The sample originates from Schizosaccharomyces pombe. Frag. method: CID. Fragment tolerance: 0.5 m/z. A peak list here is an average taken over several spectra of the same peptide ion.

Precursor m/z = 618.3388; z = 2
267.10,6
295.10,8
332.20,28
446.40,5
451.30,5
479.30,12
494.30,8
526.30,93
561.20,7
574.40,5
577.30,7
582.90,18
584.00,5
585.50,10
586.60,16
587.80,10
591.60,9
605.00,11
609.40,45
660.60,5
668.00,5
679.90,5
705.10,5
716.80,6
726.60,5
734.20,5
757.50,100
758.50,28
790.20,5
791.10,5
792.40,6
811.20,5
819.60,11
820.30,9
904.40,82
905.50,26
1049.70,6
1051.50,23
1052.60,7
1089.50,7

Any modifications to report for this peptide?
Yep: oxidation on M3.

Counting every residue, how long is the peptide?
It contains 11 residues.

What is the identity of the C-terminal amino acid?
It is lysine (K).

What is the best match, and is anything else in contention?
- AIM(ox)FPVDTVVK (prob. 99%)

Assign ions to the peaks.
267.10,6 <n/a>
295.10,8 <n/a>
332.20,28 <b3>
446.40,5 <y4>
451.30,5 <a4>
479.30,12 <b4>
494.30,8 <n/a>
526.30,93 <y9²⁺>
561.20,7 <y5>
574.40,5 <n/a>
577.30,7 <n/a>
582.90,18 <y10²⁺>
584.00,5 <n/a>
585.50,10 <n/a>
586.60,16 <n/a>
587.80,10 <n/a>
591.60,9 <n/a>
605.00,11 <n/a>
609.40,45 <p-H2O²⁺>
660.60,5 <n/a>
668.00,5 <n/a>
679.90,5 <n/a>
705.10,5 <n/a>
716.80,6 <n/a>
726.60,5 <n/a>
734.20,5 <n/a>
757.50,100 <y7>
758.50,28 <y7 M+1>
790.20,5 <b7>
791.10,5 <n/a>
792.40,6 <n/a>
811.20,5 <n/a>
819.60,11 <n/a>
820.30,9 <n/a>
904.40,82 <y8>
905.50,26 <y8 M+1>
1049.70,6 <n/a>
1051.50,23 <y9>
1052.60,7 <y9 M+1>
1089.50,7 <b10>